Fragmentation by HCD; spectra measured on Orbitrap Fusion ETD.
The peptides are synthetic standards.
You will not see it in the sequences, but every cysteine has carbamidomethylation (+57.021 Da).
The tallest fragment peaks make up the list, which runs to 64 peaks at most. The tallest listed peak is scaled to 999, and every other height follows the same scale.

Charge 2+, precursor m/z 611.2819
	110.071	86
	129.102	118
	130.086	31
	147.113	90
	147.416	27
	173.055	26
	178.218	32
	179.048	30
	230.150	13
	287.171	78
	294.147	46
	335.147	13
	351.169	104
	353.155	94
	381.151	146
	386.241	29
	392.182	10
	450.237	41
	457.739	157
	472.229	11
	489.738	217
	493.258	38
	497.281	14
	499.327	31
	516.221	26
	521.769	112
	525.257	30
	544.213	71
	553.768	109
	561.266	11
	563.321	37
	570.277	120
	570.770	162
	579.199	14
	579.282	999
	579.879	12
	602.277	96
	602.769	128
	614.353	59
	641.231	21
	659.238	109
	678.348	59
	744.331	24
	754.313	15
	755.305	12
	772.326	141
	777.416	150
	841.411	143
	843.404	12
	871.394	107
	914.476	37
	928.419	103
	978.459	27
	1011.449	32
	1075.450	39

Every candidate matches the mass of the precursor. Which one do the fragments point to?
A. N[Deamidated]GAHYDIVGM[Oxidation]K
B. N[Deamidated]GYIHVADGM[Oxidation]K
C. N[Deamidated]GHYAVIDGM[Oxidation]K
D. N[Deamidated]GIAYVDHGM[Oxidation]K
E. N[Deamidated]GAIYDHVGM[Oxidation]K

N[Deamidated]GAHYDIVGM[Oxidation]K, candidate A.

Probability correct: 0.99
Assignments: y1 147.113 | y2 294.147 | y3 351.169 | y4 450.237 | y5 563.321 | y6 678.348 | y7 841.411 | y8++ 489.738 | y9++ 525.257 | y10++ 553.768 | b2 173.055 | b4 381.151 | b5 544.213 | b6 659.238 | b7 772.326 | b8 871.394 | b9 928.419 | b10 1075.450 | y1-H2O 129.102 | y1-NH3 130.086 | y2-CH4SO 230.150 | y3-CH4SO 287.171 | y4-CH4SO 386.241 | y5-CH4SO 499.327 | y6-CH4SO 614.353 | y7-CH4SO 777.416 | y8-CH4SO 914.476 | y8-CH4SO++ 457.739 | y9-CH4SO++ 493.258 | y10-CH4SO++ 521.769 | b6-H2O 641.231 | b7-H2O 754.313 | b7-NH3 755.305 | b10-CH4SO 1011.449 | a4 353.155 | a5 516.221 | a7 744.331 | a8 843.404 | parent-CH4SO++ 579.282 | parent-H2O++ 602.277 | parent-NH3++ 602.769 | YDI internal 392.182 | imm. H 110.071